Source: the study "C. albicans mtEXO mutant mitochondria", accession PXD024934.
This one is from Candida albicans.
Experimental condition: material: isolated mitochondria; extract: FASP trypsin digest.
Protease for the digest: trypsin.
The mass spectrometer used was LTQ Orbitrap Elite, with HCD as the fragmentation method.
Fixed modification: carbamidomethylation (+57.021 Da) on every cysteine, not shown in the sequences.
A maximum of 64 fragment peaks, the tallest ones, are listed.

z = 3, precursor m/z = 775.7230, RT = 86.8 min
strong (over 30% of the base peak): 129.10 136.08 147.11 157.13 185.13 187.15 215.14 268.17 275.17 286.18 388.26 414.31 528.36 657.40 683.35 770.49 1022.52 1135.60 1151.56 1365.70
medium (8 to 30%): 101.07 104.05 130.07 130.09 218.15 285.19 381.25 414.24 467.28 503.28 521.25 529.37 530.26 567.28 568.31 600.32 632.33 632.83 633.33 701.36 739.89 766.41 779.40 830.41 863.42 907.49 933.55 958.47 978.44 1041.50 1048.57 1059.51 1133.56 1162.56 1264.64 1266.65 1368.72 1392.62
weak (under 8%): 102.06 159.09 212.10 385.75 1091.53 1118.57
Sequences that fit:
  KGVEWTEQTMSDYLENPK(me3)K | 0.90
Molecular formula: C103H161N25O34S | Mass error: +4.9 ppm | Intensity explained: 53% | Bond coverage: 15 of 18 | Taxon: Candida albicans | Neutral mass: 2324.147 Da | Order not fixed by the main ion series: K1-V3, P17-K18
Interpreted peaks: 101.07 (immonium Q), 102.06 (immonium E), 104.05 (immonium M), 129.10 (y1-H2O), 130.09 (y1-NH3), 136.08 (immonium Y), 147.11 (y1), 159.09 (immonium W), 212.10 (internal NP), 268.17 (b3-NH3), 285.19 (b3), 385.75 (y6++), 414.24 (b4), 414.31 (y3), 467.28 (y7++), 521.25 (b9-H2O++), 528.36 (y4), 530.26 (b9++), 568.31 (y9++), 600.32 (b5), 657.40 (y5), 683.35 (b6-H2O), 701.36 (b6), 770.49 (y6), 830.41 (b7), 863.42 (y14++), 933.55 (y7), 958.47 (b8), 1041.50 (b9-H2O), 1048.57 (y8), 1059.51 (b9), 1118.57 (y9-NH3), 1135.60 (y9), 1266.65 (y10), 1392.62 (b12)